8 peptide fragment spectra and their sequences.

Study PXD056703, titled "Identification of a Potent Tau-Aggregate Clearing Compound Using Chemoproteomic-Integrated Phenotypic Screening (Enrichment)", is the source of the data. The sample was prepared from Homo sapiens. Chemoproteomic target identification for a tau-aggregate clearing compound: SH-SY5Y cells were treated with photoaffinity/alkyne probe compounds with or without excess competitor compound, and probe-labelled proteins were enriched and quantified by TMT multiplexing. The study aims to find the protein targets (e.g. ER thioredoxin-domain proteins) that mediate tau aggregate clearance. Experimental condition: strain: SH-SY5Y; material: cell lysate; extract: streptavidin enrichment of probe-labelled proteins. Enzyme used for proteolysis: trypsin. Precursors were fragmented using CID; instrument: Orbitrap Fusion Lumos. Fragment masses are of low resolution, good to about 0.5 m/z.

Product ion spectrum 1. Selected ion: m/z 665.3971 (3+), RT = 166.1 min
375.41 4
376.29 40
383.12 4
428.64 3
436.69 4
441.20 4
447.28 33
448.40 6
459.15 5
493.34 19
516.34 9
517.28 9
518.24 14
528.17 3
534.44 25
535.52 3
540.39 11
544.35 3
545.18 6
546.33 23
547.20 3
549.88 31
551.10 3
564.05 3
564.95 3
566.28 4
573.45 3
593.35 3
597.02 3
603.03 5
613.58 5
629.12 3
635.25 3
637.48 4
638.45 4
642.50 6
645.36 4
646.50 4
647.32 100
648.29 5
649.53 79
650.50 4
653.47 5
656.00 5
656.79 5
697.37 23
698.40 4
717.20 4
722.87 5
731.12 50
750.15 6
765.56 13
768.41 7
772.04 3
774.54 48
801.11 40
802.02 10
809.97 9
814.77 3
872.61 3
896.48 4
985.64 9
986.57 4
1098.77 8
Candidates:
1. [TMT6plex]-LVADMLLIQAYSAK[TMT6plex] (secure)
Chemical formula: C86[13C]8H158N18[15N]2O24S; Monoisotopic mass: 1993.1688 Da; Intensity explained: 61%
Labelled peaks:
- 649.53: b10 2+
- 731.12: b11 2+
- 774.54: b12 2+
- 801.11: b13-H2O 2+
- 376.29: y1
- 447.28: y2
- 549.88: b8 2+
- 534.44: y3
- 697.37: y4
- 493.34: b7 2+
- 765.56: b12-H2O 2+
- 809.97: b13 2+
- 517.28: y3-NH3
- 516.34: y3-H2O
- 985.64: b7
- 1098.77: b8
- 768.41: y5
- 448.40: y2 M+1
- 698.40: y4 M+1
- 896.48: y6
- 986.57: b7 M+1
- 872.61: b6
- 535.52: y3 M+1

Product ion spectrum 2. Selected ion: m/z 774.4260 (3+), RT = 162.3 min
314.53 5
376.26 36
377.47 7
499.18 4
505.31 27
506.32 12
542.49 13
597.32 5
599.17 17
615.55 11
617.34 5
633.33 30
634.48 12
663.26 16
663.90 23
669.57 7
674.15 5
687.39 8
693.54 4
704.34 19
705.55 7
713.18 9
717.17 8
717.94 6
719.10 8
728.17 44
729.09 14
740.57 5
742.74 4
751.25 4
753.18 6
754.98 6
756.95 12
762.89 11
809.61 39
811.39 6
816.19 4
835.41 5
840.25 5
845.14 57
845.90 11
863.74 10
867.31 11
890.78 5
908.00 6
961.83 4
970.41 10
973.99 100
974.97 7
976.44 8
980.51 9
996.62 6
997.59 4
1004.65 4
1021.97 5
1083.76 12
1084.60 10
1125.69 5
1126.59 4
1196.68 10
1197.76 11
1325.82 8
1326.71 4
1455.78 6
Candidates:
1. [TMT6plex]-VLGGEVDALLEEYAQEK[TMT6plex] (secure)
Chemical formula: C98[13C]8H171N21[15N]2O34; Monoisotopic mass: 2320.2568 Da; Intensity explained: 61%
Labelled peaks:
- 973.99: b16 2+
- 845.14: b14 2+
- 728.17: b12 2+
- 809.61: b13 2+
- 376.26: y1
- 633.33: y3
- 505.31: y2
- 704.34: y4
- 599.17: b10 2+
- 663.26: b11 2+
- 542.49: b9 2+
- 634.48: y3 M+1
- 506.32: y2 M+1
- 867.31: y5
- 1196.68: b10
- 970.41: b8
- 1325.82: b11
- 687.39: y4-NH3
- 996.62: y6
- 997.59: y6 M+1
- 1326.71: b11 M+1

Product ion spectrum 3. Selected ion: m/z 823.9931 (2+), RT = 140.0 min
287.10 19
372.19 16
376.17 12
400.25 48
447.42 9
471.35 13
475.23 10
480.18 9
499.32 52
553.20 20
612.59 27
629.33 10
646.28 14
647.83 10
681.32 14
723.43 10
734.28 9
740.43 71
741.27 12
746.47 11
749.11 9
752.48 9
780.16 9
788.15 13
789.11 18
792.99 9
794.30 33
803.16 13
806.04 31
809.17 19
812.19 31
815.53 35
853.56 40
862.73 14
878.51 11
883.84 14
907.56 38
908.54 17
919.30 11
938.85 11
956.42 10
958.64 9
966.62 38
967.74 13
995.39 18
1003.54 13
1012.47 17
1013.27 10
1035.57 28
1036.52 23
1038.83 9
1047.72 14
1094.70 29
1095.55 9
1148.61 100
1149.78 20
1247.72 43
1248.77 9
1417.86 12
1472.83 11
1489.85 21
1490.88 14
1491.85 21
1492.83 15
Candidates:
1. [TMT6plex]-GLVLQLIQSYQR (secure)
Chemical formula: C72[13C]4H128N19[15N]O20; Monoisotopic mass: 1645.9718 Da; Intensity explained: 56%
Labelled peaks:
- 1148.61: y9
- 740.43: b5
- 499.32: b3
- 400.25: b2
- 1247.72: y10
- 853.56: b6
- 966.62: b7
- 907.56: y7
- 794.30: y6
- 1094.70: b8
- 1035.57: y8
- 1036.52: y8 M+1
- 553.20: y4
- 1149.78: y9 M+1
- 287.10: b1
- 908.54: y7 M+1
- 372.19: a2
- 681.32: y5
- 967.74: b7 M+1
- 471.35: a3
- 741.27: b5 M+1
- 1472.83: b11
- 723.43: b5-NH3
- 1248.77: y10 M+1
- 1095.55: b8 M+1

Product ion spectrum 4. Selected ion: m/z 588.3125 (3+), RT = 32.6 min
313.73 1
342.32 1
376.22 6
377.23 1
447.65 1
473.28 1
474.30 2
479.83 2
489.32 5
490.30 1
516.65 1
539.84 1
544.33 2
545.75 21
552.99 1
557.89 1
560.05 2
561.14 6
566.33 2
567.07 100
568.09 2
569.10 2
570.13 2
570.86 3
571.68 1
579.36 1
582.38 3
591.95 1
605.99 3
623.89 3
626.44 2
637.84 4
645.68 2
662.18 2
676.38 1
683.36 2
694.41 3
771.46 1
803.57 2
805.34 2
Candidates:
1. [TMT6plex]-AM[Oxidation]VEEM[Oxidation]QGHLK[TMT6plex] (probable)
Chemical formula: C69[13C]8H129N17[15N]2O23S2; Monoisotopic mass: 1761.9159 Da; Intensity explained: 13%
Labelled peaks:
- 376.22: y1
- 489.32: y2
- 637.84: b9 2+
- 582.38: p-H2O 3+
- 694.41: b10 2+
- 805.34: b5
- 377.23: y1 M+1
- 490.30: y2 M+1

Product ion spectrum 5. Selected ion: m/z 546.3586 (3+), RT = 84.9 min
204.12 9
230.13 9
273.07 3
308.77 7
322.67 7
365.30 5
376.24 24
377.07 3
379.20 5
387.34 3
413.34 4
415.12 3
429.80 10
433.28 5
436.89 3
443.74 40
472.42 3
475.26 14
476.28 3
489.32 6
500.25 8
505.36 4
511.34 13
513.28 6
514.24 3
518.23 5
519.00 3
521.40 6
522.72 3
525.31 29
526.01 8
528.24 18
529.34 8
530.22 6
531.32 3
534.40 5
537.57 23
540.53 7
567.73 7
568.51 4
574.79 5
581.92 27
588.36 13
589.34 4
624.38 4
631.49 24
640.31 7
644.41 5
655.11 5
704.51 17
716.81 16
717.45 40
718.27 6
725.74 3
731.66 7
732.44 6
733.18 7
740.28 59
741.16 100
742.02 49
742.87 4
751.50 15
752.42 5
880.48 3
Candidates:
1. [TMT6plex]-GK[TMT6plex]LEYLVK[TMT6plex] (secure)
Chemical formula: C69[13C]12H136N13[15N]3O18; Monoisotopic mass: 1636.0532 Da; Intensity explained: 27%
Labelled peaks:
- 443.74: b4 2+
- 525.31: b5 2+
- 581.92: b6 2+
- 631.49: b7 2+
- 376.24: y1
- 751.50: y4
- 475.26: y2
- 588.36: y3
- 644.41: b2
- 752.42: y4 M+1
- 589.34: y3 M+1
- 377.07: y1 M+1
- 880.48: y5
- 476.28: y2 M+1

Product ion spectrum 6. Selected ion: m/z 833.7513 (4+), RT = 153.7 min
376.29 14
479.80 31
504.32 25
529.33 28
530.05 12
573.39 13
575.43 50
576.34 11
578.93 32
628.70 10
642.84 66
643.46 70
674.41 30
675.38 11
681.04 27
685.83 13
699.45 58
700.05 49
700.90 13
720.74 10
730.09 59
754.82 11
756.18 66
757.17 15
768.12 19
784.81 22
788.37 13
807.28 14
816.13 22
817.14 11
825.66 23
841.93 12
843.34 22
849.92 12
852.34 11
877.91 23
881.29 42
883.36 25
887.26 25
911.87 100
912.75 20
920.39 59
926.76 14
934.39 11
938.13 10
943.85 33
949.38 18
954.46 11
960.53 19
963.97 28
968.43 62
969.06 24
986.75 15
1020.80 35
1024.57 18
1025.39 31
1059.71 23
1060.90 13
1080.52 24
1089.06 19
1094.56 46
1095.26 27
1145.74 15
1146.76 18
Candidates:
1. [TMT6plex]-K[TMT6plex]LEEVVQILGDK[TMT6plex]FPC[Carbamidomethyl]TLVAQK[TMT6plex] (secure)
Chemical formula: C141[13C]16H263N31[15N]4O40S; Monoisotopic mass: 3330.9760 Da; Intensity explained: 52%
Labelled peaks:
- 911.87: y12 2+
- 756.18: b9 2+
- 642.84: b7 2+
- 968.43: y13 2+
- 730.09: b13 3+
- 699.45: b8 2+
- 575.43: y3
- 1094.56: b13 2+
- 1020.80: b12 2+
- 943.85: b19 3+
- 578.93: b6 2+
- 479.80: b4 2+
- 674.41: y4
- 529.33: b5 2+
- 504.32: y2
- 883.36: y11 2+
- 825.66: y10 2+
- 784.81: b10 2+
- 1024.57: y14 2+
- 1145.74: y8
- 376.29: y1
- 573.39: y8 2+
- 841.93: b11 2+
- 675.38: y4 M+1
- 576.34: y3 M+1

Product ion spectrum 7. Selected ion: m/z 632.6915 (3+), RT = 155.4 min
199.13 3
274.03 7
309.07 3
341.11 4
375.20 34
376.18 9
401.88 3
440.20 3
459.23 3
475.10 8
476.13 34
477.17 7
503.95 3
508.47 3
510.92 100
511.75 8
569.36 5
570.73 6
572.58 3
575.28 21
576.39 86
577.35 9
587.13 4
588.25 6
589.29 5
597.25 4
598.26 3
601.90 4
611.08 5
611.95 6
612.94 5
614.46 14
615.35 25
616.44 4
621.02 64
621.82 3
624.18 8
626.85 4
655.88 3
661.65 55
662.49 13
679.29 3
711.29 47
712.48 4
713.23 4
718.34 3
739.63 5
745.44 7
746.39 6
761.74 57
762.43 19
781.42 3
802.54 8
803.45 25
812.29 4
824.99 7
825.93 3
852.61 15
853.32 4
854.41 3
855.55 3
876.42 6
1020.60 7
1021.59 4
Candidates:
1. [TMT6plex]-GFTPVAFAMLGVTTVR (probable)
Chemical formula: C85[13C]4H143N20[15N]O22S; Monoisotopic mass: 1895.0542 Da; Intensity explained: 65%
Labelled peaks:
- 510.92: b8 2+
- 576.39: b9 2+
- 761.74: b13 2+
- 661.65: b11 2+
- 711.29: b12 2+
- 476.13: y4
- 375.20: y3
- 615.35: y6-NH3 or b4-NH3
- 575.28: y5
- 852.61: b15-H2O 2+
- 614.46: y6-H2O or b4-H2O
- 376.18: y3 M+1
- 802.54: b6
- 1020.60: b8
- 477.17: y4 M+1
- 274.03: y2
- 745.44: y7
- 876.42: y8
- 1021.59: b8 M+1
- 459.23: y4-NH3

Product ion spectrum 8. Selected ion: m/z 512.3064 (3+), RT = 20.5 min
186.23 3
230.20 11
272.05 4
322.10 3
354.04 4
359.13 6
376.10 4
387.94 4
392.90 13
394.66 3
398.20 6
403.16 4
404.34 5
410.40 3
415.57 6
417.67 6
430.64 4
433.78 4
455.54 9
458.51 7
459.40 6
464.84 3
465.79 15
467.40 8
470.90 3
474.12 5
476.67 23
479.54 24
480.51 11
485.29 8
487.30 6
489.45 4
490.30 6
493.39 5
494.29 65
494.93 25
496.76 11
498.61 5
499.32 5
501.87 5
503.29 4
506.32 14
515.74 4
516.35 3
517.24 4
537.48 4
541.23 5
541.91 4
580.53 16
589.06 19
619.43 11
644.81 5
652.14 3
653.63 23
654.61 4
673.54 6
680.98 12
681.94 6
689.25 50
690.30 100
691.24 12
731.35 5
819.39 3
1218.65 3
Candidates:
1. [TMT6plex]-EK[TMT6plex]AENEK[TMT6plex] (probable)
Chemical formula: C58[13C]12H118N13[15N]3O21; Monoisotopic mass: 1533.8971 Da; Intensity explained: 13%
Labelled peaks:
- 589.06: y6 2+
- 580.53: b6 2+
- 506.32: p-H2O 3+
- 392.90: y6 3+
- 619.43: y3
- 487.30: y2-H2O
- 515.74: b5 2+
- 410.40: y5 2+
- 819.39: y5